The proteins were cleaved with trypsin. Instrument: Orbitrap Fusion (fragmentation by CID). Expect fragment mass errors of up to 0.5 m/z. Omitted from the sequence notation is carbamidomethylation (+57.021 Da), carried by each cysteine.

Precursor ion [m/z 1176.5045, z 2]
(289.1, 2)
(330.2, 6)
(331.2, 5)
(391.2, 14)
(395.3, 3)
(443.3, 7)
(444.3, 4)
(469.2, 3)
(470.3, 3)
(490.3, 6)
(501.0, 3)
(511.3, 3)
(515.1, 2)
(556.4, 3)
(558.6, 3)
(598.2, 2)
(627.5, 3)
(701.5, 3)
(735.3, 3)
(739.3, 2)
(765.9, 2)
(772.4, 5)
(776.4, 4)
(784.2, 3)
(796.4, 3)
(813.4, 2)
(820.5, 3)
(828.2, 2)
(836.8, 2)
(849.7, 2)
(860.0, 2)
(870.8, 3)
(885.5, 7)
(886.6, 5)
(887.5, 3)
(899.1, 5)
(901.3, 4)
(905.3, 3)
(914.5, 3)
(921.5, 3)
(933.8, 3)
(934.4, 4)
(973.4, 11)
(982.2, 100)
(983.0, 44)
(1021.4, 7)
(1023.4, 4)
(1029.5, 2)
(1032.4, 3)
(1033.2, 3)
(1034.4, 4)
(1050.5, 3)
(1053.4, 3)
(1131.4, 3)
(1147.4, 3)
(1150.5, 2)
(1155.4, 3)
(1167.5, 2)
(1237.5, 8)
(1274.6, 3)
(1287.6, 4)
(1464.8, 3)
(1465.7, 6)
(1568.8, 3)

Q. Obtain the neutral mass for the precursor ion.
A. The calculation (m/z − 1.00728) × 2 returns 2350.994 Da.

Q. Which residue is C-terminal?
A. R, that is, arginine.

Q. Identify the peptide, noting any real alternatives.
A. [Acetyl]-MDTPPLSDSESESDESLVTDR (0.99)

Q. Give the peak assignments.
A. 289.1 b2, 391.2 y3, 469.2 b4-H2O, 490.3 y4, 934.4 y8, 973.4 y18-H2O(2+) or y18-NH3(2+), 982.2 y18(2+), 1021.4 y9, 1032.4 y19(2+), 1150.5 y10, 1167.5 prec-H2O(2+), 1237.5 y11

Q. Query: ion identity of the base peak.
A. The ion y18(2+) accounts for m/z 982.2: the last 18 residues (PPLSDSESESDESLVTDR), charge 2+.

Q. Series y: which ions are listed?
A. y3, y4, y8, y9, y10, y11, y18 and y19.

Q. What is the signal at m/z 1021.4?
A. At m/z 1021.4 the ion is y9, which denotes the last 9 residues (SDESLVTDR), charge 1+.

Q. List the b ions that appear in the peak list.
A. b2.